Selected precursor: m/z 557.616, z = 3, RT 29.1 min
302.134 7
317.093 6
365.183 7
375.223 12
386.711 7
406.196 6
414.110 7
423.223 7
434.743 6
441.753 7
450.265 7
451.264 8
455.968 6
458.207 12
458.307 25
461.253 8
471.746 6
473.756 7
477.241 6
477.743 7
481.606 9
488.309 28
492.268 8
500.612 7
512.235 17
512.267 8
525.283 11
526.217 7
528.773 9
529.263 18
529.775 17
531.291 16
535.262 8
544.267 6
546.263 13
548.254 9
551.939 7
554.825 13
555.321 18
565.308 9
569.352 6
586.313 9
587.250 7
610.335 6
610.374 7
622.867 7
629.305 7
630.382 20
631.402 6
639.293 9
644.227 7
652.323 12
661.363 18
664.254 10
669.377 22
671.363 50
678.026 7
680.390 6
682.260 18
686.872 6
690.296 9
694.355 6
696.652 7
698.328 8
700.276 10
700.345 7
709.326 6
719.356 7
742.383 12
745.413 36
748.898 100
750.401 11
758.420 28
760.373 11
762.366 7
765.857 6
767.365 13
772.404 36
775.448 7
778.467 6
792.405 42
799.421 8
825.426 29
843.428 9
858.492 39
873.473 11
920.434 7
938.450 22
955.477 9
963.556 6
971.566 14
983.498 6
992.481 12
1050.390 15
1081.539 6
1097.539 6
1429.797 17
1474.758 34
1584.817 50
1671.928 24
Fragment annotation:
y3 +VEK 375.223
y4 +I 488.309
y6 +AA 630.382
y7 +D 745.413
y8 +L 858.492
y9 +I 971.566
y10 2+ +H 554.825
y13 2+ +C(cam)DL 748.898
y14 2+ +S 792.405
b6 700.276
b3-H2O 317.093
b6-H2O 682.260
b9-H2O 2+ 512.235
precursor-NH3 3+ 551.939
Possible peptides:
1) SSC(cam)DLHILDAAIVEK [very strong, 99%]
Mods: carbamidomethylation on C3 | Elemental formula: C71H119N19O25S | Calculated mass: 1669.8345 Da | Matched intensity: 27% | Cleavages seen: 9 of 14 | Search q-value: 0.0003 | From protein: 5'-3' exoribonuclease 1 (Xrn1, P97789) | Observed mass: 1669.826 Da | Order taken from the database: C3-L5, V13-K15

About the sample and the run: Sample source (organism): Mus musculus. Recorded for this sample: material: bone marrow myeloma cells; treatment: immunoprecipitation with anti-YBX1 antibody; extract: YBX1 immunoprecipitate, in-gel trypsin digest. The protease here was trypsin. Instrument: Q Exactive HF; fragmentation: CID.